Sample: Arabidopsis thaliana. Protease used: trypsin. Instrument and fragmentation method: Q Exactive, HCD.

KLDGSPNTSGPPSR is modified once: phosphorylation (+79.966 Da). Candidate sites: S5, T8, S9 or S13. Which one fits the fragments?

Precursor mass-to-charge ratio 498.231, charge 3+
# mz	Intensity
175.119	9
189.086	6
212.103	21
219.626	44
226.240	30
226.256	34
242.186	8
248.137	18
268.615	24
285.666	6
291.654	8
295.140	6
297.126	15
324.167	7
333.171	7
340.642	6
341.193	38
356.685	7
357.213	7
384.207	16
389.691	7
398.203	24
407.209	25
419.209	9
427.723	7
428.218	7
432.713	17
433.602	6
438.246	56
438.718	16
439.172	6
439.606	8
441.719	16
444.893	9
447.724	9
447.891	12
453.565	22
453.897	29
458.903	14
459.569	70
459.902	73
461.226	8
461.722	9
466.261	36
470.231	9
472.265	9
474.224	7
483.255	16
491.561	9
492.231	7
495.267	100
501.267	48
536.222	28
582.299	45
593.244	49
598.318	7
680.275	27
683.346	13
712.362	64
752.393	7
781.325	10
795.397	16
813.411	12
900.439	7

It is S13, and not S9, that fits y4++ at 268.615, y4 at 536.222 and y5 at 593.244. The evidence from y4 at 536.222, y5 at 593.244 and y6 at 680.275 fits S13 and not T8. Supporting ion data: b5 at 501.267, y5 at 593.244 and b7 at 712.362. Fit: S13, not S5. S13 carries the modification: KLDGSPNTSGPPS(ph)R.

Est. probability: 0.99
Peak annotations: 175.119 y1; 189.086 internal TS; 212.103 internal PN; 219.626 y4-H3PO4++; 242.186 b2; 248.137 y5-H3PO4++; 268.615 y4++; 291.654 y6-H3PO4++; 297.126 y5++; 340.642 y6++; 341.193 y3-H3PO4; 356.685 b7++; 357.213 b3; 398.203 b8-H2O++; 407.209 b8++; 438.246 y4-H3PO4; 439.172 y3; 441.719 b9-H2O++; 447.724 y9-H3PO4++; 470.231 b10-H2O++; 483.255 b5-H2O; 492.231 p-H2O+++; 495.267 y5-H3PO4; 501.267 b5; 536.222 y4; 582.299 y6-H3PO4; 593.244 y5; 598.318 b6; 680.275 y6; 683.346 y7-H3PO4; 712.362 b7; 781.325 y7; 795.397 b8-H2O; 813.411 b8; 900.439 b9